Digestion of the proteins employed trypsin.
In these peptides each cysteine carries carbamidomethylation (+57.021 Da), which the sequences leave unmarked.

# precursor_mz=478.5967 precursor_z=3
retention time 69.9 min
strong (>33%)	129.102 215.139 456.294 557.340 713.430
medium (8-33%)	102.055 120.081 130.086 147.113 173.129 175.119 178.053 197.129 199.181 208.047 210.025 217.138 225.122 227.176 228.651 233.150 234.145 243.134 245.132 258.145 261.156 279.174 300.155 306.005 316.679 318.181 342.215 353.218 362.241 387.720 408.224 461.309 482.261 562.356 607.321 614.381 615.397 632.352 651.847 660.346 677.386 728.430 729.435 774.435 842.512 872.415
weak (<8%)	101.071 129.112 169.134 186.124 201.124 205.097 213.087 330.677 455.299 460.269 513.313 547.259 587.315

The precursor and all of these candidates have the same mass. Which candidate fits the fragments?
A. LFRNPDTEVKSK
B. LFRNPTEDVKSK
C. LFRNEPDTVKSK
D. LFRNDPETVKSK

Answer: C
Matched b and y ion counts: 6 for A, 6 for B, 12 for C and 8 for D.

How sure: 99%
Assigned peaks:
imm E: 102.055
imm F: 120.081
y1-H2O: 129.102
imm R: 129.112
y1-NH3: 130.086
y1: 147.113
y2: 234.145
b2: 261.156
b5²⁺: 330.677
y3: 362.241
y7²⁺: 387.720
y4: 461.309
y5: 562.356
y10²⁺: 587.315
a5: 632.352
y11-H2O²⁺: 651.847
b5: 660.346
y6: 677.386
y7: 774.435